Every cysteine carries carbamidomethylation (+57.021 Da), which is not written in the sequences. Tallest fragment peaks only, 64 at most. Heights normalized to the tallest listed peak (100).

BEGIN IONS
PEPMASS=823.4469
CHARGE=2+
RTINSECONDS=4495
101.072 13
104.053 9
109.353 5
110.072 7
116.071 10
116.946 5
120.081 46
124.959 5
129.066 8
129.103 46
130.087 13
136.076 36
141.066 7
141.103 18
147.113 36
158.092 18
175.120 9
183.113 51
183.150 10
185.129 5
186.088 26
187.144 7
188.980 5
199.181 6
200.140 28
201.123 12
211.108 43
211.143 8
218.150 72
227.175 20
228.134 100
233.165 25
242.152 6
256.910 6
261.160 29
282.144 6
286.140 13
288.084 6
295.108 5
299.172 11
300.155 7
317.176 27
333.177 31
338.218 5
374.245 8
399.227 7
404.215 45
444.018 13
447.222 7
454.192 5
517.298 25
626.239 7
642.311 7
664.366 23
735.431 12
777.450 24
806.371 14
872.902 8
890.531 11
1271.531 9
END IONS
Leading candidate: LNAGDGDLLLFIADAK
ID confidence: 0.99
PTMs: none | Molecular formula: C74H120N18O24 | Monoisotopic mass: 1644.8723 Da | Precursor mass error: +4.2 ppm | Precursor neutral mass: 1644.879 Da
Assignments: 101.072 -> internal AG-CO | 120.081 -> immonium F | 129.066 -> internal AG | 129.103 -> y1-H2O | 130.087 -> y1-NH3 | 147.113 -> y1 | 158.092 -> internal NA-CO | 185.129 -> internal IA | 186.088 -> internal NA | 199.181 -> internal LL-CO | 200.140 -> a2 | 201.123 -> y2-NH3 | 211.108 -> b2-NH3 | 218.150 -> y2 | 227.175 -> internal LL | 228.134 -> b2 | 233.165 -> internal LF-CO | 261.160 -> internal LF | 282.144 -> b3-NH3 | 286.140 -> internal GDL | 288.084 -> internal DGD | 299.172 -> b3 | 300.155 -> internal IAD | 333.177 -> y3 | 374.245 -> internal LLF | 399.227 -> internal GDLL | 404.215 -> y4 | 447.222 -> internal FIAD | 454.192 -> b5-NH3 | 517.298 -> y5 | 626.239 -> b7-NH3 | 664.366 -> y6 | 777.450 -> y7 | 890.531 -> y8

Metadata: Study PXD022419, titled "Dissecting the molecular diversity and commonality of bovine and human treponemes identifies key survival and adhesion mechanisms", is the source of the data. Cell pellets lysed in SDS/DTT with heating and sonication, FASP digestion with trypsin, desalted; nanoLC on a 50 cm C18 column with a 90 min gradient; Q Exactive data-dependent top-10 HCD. The sample: material: cell pellet. Enzyme used for proteolysis: trypsin. Spectrometer: Q Exactive.